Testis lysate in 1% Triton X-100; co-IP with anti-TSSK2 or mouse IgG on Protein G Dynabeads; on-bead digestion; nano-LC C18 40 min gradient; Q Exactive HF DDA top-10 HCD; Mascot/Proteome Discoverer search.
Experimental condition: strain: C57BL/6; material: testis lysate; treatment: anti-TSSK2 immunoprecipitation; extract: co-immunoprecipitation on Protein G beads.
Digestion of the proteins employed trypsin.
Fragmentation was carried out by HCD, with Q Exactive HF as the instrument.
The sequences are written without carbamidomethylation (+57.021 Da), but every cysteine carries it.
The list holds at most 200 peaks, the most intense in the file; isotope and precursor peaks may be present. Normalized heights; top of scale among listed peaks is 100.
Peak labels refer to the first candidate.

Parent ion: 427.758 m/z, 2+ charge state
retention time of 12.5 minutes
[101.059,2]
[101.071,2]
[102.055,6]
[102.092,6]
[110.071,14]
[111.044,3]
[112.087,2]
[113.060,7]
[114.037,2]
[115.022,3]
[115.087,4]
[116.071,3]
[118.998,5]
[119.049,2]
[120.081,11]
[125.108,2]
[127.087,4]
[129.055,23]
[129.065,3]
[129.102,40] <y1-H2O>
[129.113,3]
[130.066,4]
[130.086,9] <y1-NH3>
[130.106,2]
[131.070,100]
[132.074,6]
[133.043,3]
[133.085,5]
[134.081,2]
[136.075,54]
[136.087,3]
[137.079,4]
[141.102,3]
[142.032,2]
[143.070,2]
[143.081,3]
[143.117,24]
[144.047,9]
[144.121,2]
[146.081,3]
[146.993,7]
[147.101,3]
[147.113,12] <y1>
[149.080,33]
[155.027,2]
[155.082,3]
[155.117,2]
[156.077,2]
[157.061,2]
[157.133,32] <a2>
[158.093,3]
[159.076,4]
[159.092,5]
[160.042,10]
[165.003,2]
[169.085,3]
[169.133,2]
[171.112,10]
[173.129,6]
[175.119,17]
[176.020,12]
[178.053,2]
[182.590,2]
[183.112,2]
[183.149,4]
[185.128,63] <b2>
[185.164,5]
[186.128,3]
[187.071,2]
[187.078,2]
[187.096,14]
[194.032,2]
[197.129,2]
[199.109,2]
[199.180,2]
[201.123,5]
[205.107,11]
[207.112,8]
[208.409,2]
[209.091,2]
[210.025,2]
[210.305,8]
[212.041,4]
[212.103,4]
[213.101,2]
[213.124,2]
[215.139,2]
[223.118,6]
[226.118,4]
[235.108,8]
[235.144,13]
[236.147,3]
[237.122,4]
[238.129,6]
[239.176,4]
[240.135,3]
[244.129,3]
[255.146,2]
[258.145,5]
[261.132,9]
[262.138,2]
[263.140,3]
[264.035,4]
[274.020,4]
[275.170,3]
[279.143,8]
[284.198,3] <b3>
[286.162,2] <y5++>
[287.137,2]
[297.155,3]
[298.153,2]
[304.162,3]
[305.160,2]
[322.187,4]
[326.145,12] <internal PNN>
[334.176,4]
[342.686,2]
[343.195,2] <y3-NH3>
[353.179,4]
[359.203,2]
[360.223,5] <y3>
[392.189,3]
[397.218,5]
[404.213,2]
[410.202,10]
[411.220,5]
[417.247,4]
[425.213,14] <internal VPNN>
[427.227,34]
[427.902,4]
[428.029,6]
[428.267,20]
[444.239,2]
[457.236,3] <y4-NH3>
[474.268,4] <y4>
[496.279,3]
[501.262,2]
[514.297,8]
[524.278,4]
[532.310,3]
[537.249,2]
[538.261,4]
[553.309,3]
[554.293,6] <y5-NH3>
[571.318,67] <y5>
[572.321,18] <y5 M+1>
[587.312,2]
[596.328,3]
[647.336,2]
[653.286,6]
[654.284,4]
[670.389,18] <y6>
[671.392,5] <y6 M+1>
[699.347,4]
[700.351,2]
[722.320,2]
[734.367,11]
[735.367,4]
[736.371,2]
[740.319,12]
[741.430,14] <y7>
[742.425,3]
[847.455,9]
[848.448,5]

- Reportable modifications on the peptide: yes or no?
  No, there is none to report.

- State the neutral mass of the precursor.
  Mass (neutral) 853.501 Da, computed as (m/z − 1.00728) × 2.

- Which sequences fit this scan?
  IAVPNNVK
Probability correct: 99%

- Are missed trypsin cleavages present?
  No, none.

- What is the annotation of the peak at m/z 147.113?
  m/z 147.113 is assigned as y1, that is, the last residue (K), charge 1+.

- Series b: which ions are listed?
  b2 and b3.